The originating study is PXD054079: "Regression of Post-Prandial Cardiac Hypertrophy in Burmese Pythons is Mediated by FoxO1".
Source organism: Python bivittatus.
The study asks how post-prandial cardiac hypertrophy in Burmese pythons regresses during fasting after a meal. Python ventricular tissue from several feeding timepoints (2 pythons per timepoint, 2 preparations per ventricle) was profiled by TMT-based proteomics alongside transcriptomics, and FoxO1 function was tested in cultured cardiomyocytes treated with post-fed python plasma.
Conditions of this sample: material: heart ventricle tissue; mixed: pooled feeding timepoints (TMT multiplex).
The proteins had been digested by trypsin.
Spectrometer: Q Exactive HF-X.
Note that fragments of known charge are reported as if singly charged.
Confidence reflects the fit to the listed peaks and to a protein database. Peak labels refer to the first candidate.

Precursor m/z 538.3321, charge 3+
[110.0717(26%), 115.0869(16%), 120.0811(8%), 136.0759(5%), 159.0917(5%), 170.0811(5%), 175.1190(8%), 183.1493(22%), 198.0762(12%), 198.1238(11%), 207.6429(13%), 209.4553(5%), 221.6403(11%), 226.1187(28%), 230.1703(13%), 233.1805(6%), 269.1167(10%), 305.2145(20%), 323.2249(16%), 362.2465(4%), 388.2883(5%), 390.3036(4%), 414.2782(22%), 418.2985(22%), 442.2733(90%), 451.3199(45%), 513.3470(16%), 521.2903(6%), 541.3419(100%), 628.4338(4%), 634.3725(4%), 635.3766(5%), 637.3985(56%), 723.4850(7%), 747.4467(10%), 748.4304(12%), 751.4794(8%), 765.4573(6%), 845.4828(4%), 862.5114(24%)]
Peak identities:
y1 +K(tmtpro) 451.3199
y2 +W 637.3985
y3 +Q 765.4573
y4 +P 862.5114
b1 +(tmtpro)-H 442.2733
b1^2 221.6403
b2 +V 541.3419
b4 +PI 751.4794
y3-18 747.4467
y3-17 748.4304
y4-17 845.4828
a1 414.2782
a2 513.3470
a4 723.4850
internal PQ-28 198.1238
internal PQ 226.1187
H immonium 110.0717
W immonium 159.0917
whole tag 305.2145
Assignment: (tmtpro)-HVPIPQWK(tmtpro)
Match probability: 99%
Calculated monoisotopic mass: 1611.9746 Da; Explained intensity: 72%; Backbone bonds with an ion: 6 of 7; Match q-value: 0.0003; From protein: F-actin-monooxygenase MICAL3-like (LOC103048923, A0A9F5IF36); Position in protein: 766-773